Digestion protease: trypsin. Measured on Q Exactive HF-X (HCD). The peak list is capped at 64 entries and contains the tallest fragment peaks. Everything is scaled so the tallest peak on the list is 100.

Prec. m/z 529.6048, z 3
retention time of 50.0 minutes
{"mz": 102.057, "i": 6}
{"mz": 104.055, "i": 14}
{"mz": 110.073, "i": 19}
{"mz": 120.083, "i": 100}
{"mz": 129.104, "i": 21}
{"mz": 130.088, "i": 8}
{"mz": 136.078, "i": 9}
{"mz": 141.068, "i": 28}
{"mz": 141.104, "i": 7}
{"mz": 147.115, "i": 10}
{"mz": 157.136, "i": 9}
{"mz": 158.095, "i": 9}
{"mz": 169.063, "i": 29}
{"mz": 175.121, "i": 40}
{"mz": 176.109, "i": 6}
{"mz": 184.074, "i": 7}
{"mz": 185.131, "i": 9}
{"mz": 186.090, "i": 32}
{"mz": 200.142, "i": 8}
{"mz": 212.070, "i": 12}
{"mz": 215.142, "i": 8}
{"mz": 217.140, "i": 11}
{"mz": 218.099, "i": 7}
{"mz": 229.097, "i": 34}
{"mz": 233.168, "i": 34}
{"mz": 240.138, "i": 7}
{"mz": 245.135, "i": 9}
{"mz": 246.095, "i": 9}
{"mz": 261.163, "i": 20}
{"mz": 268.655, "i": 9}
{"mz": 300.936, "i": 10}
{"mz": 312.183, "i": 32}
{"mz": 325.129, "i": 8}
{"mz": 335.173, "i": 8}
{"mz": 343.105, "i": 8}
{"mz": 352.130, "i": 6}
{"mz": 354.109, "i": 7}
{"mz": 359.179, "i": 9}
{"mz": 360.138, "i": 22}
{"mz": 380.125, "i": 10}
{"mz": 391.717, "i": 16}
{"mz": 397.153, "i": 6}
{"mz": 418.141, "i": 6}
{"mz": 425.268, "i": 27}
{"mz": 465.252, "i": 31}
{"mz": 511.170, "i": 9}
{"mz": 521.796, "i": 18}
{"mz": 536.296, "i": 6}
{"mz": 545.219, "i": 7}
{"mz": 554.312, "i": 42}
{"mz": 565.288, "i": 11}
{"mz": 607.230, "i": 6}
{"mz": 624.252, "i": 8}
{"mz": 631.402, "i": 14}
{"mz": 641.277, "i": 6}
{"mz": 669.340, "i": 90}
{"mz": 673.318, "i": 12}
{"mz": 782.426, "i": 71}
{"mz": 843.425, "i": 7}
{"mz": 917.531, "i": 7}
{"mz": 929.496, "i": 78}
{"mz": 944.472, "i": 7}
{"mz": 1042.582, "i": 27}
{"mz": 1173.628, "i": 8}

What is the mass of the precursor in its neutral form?
1585.793 Da [(m/z − 1.00728) × 3].

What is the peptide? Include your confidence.
ANNNMLFLDEIHR (99%)

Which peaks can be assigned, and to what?
175.121 (y1), 312.183 (y2), 425.268 (y3), 554.312 (y4), 669.340 (y5), 335.173 (y5++), 782.426 (y6), 391.717 (y6++), 929.496 (y7), 465.252 (y7++), 1042.582 (y8), 521.796 (y8++), 1173.628 (y9), 186.090 (b2), 545.219 (b5), 536.296 (y4-H2O), 268.655 (y4-H2O++), 169.063 (b2-NH3), 397.153 (b4-NH3), 641.277 (b6-NH3), 158.095 (a2), 217.140 (internal-ML-CO), 218.099 (internal-NM-CO), 229.097 (internal-NN), 233.168 (internal-LF-CO), 245.135 (internal-ML), 246.095 (internal-NM), 261.163 (internal-LF), 359.179 (internal-NML), 360.138 (internal-NNM), 102.057 (immonium E), 104.055 (immonium M), 110.073 (immonium H), 120.083 (immonium F)

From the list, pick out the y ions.
y1, y2, y3, y4, y5, y6, y7, y8 and y9.

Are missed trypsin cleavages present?
No site was missed.